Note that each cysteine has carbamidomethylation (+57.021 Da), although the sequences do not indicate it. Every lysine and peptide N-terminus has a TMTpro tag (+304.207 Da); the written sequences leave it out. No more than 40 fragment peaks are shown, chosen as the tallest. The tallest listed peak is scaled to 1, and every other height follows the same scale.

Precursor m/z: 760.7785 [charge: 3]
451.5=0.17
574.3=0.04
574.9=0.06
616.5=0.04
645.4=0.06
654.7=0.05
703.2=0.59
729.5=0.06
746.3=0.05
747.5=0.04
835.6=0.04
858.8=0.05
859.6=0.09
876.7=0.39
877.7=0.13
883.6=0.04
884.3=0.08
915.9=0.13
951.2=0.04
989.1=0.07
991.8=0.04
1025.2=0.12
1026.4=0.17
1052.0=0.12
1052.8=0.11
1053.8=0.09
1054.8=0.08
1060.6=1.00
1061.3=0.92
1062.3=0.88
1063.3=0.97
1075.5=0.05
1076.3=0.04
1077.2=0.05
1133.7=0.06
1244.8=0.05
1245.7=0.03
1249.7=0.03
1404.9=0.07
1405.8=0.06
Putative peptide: PITIFQERDPTNIK
Posterior probability: 99%
Modified residues: only the fixed ones
Elemental formula: C91[13C]14H172N22[15N]4O29
Monoisotopic mass: 2279.3135 Da
Error: +0.1 ppm
Precursor neutral mass: 2279.314 Da
Peak identities:
451.5=0.17 (y1)
574.3=0.04 (y7^2)
574.9=0.06 (none)
616.5=0.04 (b3)
645.4=0.06 (b8^2)
654.7=0.05 (none)
703.2=0.59 (y9^2 or b9^2)
729.5=0.06 (b4)
746.3=0.05 (none)
747.5=0.04 (none)
835.6=0.04 (none)
858.8=0.05 (none)
859.6=0.09 (none)
876.7=0.39 (y5 or b5)
877.7=0.13 (none)
883.6=0.04 (y12^2)
884.3=0.08 (none)
915.9=0.13 (b13^2)
951.2=0.04 (none)
989.1=0.07 (none)
991.8=0.04 (y6)
1025.2=0.12 (none)
1026.4=0.17 (none)
1052.0=0.12 (none)
1052.8=0.11 (none)
1053.8=0.09 (none)
1054.8=0.08 (none)
1060.6=1.00 (none)
1061.3=0.92 (none)
1062.3=0.88 (none)
1063.3=0.97 (none)
1075.5=0.05 (none)
1076.3=0.04 (none)
1077.2=0.05 (none)
1133.7=0.06 (b7)
1244.8=0.05 (none)
1245.7=0.03 (none)
1249.7=0.03 (none)
1404.9=0.07 (none)
1405.8=0.06 (none)

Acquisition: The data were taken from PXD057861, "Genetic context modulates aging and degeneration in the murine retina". Taxon: Mus musculus. The sample was digested using trypsin. Spectra were recorded on Orbitrap Eclipse using CID fragmentation. Expect fragment mass errors of up to 0.5 m/z.